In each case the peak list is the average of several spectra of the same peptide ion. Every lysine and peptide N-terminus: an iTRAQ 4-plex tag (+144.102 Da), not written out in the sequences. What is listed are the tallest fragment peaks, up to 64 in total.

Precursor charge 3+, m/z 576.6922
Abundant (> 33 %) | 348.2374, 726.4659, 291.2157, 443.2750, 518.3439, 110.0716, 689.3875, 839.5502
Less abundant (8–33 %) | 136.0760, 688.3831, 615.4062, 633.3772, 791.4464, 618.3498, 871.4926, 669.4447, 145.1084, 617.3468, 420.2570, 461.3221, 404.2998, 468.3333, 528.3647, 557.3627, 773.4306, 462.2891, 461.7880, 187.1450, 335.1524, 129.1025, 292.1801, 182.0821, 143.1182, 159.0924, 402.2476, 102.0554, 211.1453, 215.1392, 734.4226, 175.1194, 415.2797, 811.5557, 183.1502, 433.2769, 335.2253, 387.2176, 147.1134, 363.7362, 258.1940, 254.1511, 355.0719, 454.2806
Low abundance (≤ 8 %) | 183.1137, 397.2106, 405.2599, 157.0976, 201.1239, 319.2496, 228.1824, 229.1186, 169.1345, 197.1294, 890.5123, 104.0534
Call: LGQILGLVGTNGIGK 0.99
Elemental formula: C72[13C]6H138N20[15N]2O21; Calculated monoisotopic mass: 1727.0549 Da; Explained intensity: 44%; Bonds covered: 9 of 14; Stretches of unproven order: G2-Q3, V8-N11
Interpreted peaks:
internal-VG-CO: 129.1025
whole tag: 145.1084
internal-VG: 157.0976
b1: 258.1940
y1: 291.2157
y2: 348.2374
y7-NH3(2+): 387.2176
a3: 415.2797
b3: 443.2750
y3: 461.3221
y4: 518.3439
b5: 669.4447
b6: 726.4659
y7-NH3: 773.4306
a7: 811.5557
b7: 839.5502

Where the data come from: Taxon: Plasmodium falciparum. Fragmented by HCD.